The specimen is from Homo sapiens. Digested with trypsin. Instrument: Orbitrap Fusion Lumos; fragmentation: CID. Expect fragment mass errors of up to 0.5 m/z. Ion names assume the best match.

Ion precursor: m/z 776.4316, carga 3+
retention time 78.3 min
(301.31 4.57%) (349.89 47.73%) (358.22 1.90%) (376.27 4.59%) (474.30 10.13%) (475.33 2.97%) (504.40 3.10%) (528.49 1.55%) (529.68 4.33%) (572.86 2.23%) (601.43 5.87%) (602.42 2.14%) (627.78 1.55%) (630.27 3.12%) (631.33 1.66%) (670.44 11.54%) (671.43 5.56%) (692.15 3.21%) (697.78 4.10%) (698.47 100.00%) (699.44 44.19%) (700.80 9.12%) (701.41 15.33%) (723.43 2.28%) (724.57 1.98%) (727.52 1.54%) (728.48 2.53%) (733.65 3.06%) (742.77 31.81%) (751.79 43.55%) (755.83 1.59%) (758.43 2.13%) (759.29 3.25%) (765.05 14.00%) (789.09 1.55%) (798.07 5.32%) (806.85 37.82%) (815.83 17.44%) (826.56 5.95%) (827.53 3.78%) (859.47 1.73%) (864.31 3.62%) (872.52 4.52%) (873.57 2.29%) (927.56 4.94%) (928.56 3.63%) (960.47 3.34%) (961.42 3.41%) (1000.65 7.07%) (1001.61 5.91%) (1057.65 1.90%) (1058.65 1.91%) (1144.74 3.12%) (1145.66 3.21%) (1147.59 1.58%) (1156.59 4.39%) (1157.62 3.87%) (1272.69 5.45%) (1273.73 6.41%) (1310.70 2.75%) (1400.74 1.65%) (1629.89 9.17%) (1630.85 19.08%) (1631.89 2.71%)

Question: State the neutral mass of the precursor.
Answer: Mass (neutral) 2326.273 Da, computed as (m/z − 1.00728) × 3.

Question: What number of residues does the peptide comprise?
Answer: Residues: 17.

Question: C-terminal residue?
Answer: Lysine, i.e. K.

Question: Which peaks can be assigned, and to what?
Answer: 376.27 [y1], 504.40 [y2], 601.43 [y3], 301.31 [y3++], 698.47 [y4], 349.89 [y4++], 826.56 [y5], 728.48 [y11++], 474.30 [b2], 670.44 [b4], 872.52 [b6], 1000.65 [b7], 1057.65 [b8], 1144.74 [b9], 572.86 [b9++], 1272.69 [b10], 1400.74 [b11], 700.80 [b11++], 751.79 [b12++], 1629.89 [b13], 815.83 [b13++], 1310.70 [y10-NH3], 742.77 [b12-H2O++], 806.85 [b13-H2O++], 475.33 [b2 iso1], 602.42 [y3 iso1], 671.43 [b4 iso1], 699.44 [y4 iso1], 827.53 [y5 iso1], 873.57 [b6 iso1]

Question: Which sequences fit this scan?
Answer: [TMT6plex]-PFPVTTQGSQQTQPPQK[TMT6plex], 99%

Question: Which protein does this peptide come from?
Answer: Poly(A) polymerase alpha (PAPOLA, P51003), residues 2 to 18.

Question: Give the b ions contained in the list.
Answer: b2, b4, b6, b7, b8, b9, b10, b11, b12 and b13.

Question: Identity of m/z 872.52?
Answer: The peak at m/z 872.52 comes from b6, that is, the first 6 residues (PFPVTT), charge 1+.

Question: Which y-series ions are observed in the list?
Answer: y1, y2, y3, y4, y5 and y11.